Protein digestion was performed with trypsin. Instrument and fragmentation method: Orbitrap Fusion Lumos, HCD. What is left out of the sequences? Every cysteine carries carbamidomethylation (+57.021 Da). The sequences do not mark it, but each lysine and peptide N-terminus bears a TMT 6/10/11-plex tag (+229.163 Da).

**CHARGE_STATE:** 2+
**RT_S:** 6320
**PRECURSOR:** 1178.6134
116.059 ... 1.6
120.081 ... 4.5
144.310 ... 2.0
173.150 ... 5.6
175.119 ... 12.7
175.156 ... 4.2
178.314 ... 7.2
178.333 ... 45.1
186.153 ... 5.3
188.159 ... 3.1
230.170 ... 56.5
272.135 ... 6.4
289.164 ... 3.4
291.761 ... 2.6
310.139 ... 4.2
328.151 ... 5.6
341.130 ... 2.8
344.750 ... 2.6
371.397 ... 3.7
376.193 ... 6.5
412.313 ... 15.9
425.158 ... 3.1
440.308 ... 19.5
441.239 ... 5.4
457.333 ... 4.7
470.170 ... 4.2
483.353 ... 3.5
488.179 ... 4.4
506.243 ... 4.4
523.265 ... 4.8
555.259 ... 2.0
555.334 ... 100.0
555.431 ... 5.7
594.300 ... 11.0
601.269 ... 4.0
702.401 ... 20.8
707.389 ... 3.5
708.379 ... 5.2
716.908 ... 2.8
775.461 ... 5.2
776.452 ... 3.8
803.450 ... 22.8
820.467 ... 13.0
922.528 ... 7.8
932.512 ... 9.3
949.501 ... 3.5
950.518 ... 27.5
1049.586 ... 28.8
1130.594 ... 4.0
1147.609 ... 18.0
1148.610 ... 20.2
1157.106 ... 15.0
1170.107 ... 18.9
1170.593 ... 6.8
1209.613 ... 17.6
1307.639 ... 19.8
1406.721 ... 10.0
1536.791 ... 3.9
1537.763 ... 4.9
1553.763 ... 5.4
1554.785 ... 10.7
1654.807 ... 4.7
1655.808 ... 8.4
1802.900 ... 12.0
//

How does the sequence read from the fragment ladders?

Precursor m/z 1178.6134, charge 2+, neutral mass 2355.212 Da.

From a start of water plus a proton (19.018), the y ions read from the C-terminal end:
y1 175.119: +156.101 = R
y2 289.164: +114.045 = N
y3 376.193: +87.029 = S
y4 523.265: +147.072 = F
y5 594.300: +71.035 = A
y6 707.389: +113.089 = L/I
y7 820.467: +113.078 = L/I
y8 949.501: +129.034 = E
y10 1147.609: +198.108 = perhaps P + T (order unknown)
y11 1307.639: +160.030 = C(+57.02)
y12 1406.721: +99.082 = V
From the end of the y ladder to the whole peptide (MH+): 949.50 = residues left unassigned

In the b series, reading runs from the N-terminus and begins at a proton (1.007):
b2 440.308: +439.301 = perhaps L/I + P, after taking off the terminal +229.16 (order unknown)
b3 555.334: +115.026 = D
b4 702.401: +147.067 = F
b5 803.450: +101.049 = T
b6 950.518: +147.068 = F
b7 1049.586: +99.068 = V
b8 1209.613: +160.027 = C(+57.02)

Putting the steps together: (439.301 Da)DFTFVC(198.108 Da)ELLAFSNR. This is not a full sequence. L stands for leucine or isoleucine, which have the same mass.

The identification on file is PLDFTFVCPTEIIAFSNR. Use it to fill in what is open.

Gap 439.301 -> [TMT6plex]-PL (439.300)
Gap 198.108 -> PT (198.100)
Total: 2355.214 Da calculated, 2355.212 Da from the precursor.

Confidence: 99%
Fragment annotation:
b3: 555.334
tag ion: 230.170
b7: 1049.586
b6: 950.518
b5: 803.450
b4: 702.401
y10 M+1: 1148.610
y11: 1307.639
b2: 440.308
precursor-NH3++: 1170.107
y10: 1147.609
b8: 1209.613
a2: 412.313
y7: 820.467
y1: 175.119
y5: 594.300
y12: 1406.721
b6-H2O: 932.512
a6: 922.528
y3: 376.193
y2-NH3: 272.135
internal PTE: 328.151
y13: 1553.763
y4: 523.265
immonium F: 120.081
internal CPTE: 488.179
internal PTE-H2O: 310.139
y10-NH3: 1130.594
y6: 707.389
y8: 949.501
y2: 289.164